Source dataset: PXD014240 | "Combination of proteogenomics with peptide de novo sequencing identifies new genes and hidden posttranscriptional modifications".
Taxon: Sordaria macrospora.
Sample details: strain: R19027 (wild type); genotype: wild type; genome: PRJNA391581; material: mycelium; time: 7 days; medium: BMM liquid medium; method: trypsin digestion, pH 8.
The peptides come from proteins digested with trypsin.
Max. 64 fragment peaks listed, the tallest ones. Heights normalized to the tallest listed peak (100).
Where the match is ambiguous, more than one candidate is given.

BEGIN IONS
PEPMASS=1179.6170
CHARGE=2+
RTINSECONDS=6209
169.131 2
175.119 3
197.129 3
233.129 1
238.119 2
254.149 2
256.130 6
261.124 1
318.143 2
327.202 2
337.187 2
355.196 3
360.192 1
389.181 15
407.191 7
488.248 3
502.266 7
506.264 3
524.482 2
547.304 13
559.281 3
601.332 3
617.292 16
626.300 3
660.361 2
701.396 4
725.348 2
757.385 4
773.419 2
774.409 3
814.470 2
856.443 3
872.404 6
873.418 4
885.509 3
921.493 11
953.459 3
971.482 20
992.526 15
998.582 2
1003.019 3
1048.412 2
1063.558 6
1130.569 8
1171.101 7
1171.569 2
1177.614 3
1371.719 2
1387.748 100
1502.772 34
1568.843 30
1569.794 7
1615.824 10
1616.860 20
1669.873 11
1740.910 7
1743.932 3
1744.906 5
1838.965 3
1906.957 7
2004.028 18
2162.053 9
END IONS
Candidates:
1. VPGTPYQLDPINAAFNIGAMIR (99%)
Mods: none; Precursor error: -0.3 ppm; Matched intensity: 64%; Bond coverage: 13 of 21; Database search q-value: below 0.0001; Taxon: Sordaria macrospora; Measured neutral mass: 2357.219 Da; Order not shown by the fragments: V1-P2, Q7-L8, P10-I11, F15-I17, G18-I21
Assignments:
y13 1387.748
y14 1502.772
b9 971.482
y18 2004.028
PYQLD internal 617.292
PYQ internal 389.181
y9 992.526
y5 547.304
y8 921.493
parent-NH3²⁺ 1171.101
y17 1906.957
PYQL internal 502.266
y10 1063.558
PGT internal 256.130
y11 1177.614
y1 175.119
b4 355.196
y16 1743.932
b9-H2O 953.459
b2 197.129
b8 856.443
b4-H2O 337.187
a2 169.131
PGT-H2O internal 238.119
b7-H2O 725.348
a4 327.202
b3 254.149
PY-CO internal 233.129
PY internal 261.124